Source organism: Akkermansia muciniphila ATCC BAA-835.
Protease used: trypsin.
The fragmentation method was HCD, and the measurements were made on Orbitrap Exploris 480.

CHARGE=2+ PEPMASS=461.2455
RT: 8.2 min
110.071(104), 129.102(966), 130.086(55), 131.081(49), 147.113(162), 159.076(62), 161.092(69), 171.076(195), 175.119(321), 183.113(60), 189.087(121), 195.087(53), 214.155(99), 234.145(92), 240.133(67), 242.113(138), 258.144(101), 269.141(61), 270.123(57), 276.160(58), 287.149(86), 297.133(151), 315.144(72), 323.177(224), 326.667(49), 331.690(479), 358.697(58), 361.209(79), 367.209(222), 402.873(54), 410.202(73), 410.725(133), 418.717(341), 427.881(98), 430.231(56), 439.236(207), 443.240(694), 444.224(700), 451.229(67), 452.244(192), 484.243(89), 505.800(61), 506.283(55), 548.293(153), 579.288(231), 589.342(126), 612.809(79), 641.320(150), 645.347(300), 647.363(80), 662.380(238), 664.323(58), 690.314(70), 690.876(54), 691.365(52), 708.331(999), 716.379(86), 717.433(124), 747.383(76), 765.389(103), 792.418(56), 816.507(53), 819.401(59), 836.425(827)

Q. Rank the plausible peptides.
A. {"TSAPAYRR": "highly likely"}

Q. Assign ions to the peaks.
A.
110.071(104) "unassigned", 129.102(966) "unassigned", 130.086(55) "unassigned", 131.081(49) "unassigned", 147.113(162) "unassigned", 159.076(62) "unassigned", 161.092(69) "a2", 171.076(195) "b2-18", 175.119(321) "y1", 183.113(60) "unassigned", 189.087(121) "b2", 195.087(53) "unassigned", 214.155(99) "unassigned", 234.145(92) "unassigned", 240.133(67) "internal APA", 242.113(138) "b3-18", 258.144(101) "unassigned", 269.141(61) "unassigned", 270.123(57) "unassigned", 276.160(58) "unassigned", 287.149(86) "unassigned", 297.133(151) "unassigned", 315.144(72) "unassigned", 323.177(224) "y5-17(2+)", 326.667(49) "unassigned", 331.690(479) "y5(2+)", 358.697(58) "y6-17(2+)", 361.209(79) "unassigned", 367.209(222) "y6(2+)", 402.873(54) "unassigned", 410.202(73) "b5-18", 410.725(133) "y7(2+)", 418.717(341) "unassigned", 427.881(98) "unassigned", 430.231(56) "unassigned", 439.236(207) "unassigned", 443.240(694) "unassigned", 444.224(700) "unassigned", 451.229(67) "unassigned", 452.244(192) "parent-18(2+)", 484.243(89) "unassigned", 505.800(61) "unassigned", 506.283(55) "unassigned", 548.293(153) "y4-17", 579.288(231) "unassigned", 589.342(126) "unassigned", 612.809(79) "unassigned", 641.320(150) "unassigned", 645.347(300) "y5-17", 647.363(80) "unassigned", 662.380(238) "y5", 664.323(58) "unassigned", 690.314(70) "unassigned", 690.876(54) "unassigned", 691.365(52) "unassigned", 708.331(999) "unassigned", 716.379(86) "y6-17", 717.433(124) "unassigned", 747.383(76) "b7", 765.389(103) "unassigned", 792.418(56) "unassigned", 816.507(53) "unassigned", 819.401(59) "unassigned", 836.425(827) "unassigned"

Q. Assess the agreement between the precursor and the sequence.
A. We calculate m/z 461.2487, so the error is -6.9 ppm.